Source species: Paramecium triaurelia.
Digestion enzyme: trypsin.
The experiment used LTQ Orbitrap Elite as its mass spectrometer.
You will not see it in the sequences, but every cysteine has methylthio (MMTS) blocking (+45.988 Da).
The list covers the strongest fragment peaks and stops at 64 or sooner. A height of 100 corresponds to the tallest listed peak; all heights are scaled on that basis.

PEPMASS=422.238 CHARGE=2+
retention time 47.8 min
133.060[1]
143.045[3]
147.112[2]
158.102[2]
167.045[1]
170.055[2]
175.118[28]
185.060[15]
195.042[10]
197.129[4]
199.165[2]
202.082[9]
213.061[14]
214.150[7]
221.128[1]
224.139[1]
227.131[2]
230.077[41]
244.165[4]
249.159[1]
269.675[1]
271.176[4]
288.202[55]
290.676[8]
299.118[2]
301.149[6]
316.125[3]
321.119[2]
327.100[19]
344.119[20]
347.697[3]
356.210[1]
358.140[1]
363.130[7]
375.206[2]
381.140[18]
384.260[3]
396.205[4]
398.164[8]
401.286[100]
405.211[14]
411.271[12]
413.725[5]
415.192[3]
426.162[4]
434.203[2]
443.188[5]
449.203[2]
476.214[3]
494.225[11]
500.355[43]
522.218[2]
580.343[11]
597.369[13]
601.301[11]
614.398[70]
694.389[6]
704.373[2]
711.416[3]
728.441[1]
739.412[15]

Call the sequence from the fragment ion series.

In neutral form, the 2+ precursor at m/z 422.238 has a mass of 842.461 Da.

Starting from water plus a proton (19.018), the y series reads from the C-terminus:
y1 175.118: +156.100 = R
y2 288.202: +113.084 = L/I
y3 401.286: +113.084 = L/I
y4 500.355: +99.069 = V
y5 614.398: +114.043 = N
y6 728.441: +114.043 = N
MH+ - last y ion: 115.03 = D

b series, N-terminal end first, starting from the mass of a proton (1.007):
b2 230.077: +229.070 = a gap that may be D + N (this step gives no order)
b3 344.119: +114.042 = N
b4 443.188: +99.069 = V
Remainder from the last b ion to MH+ minus water: 382.27 = an unresolved gap

It matches DNNVLLR, which is 842.461 Da by calculation. The masses do not tell L from I, so that choice is not read from the ladders.

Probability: 0.99
Fragment annotation:
mz,ion
175.118,y(1)
202.082,a(2)
230.077,b(2)
271.176,y(2)-NH3
288.202,y(2)
316.125,a(3)
344.119,b(3)
356.210,y(6)-NH3(2+)
384.260,y(3)-NH3
401.286,y(3)
413.725,precursor-NH3(2+)
415.192,a(4)
426.162,b(4)-NH3
443.188,b(4)
500.355,y(4)
597.369,y(5)-NH3
614.398,y(5)
711.416,y(6)-NH3
728.441,y(6)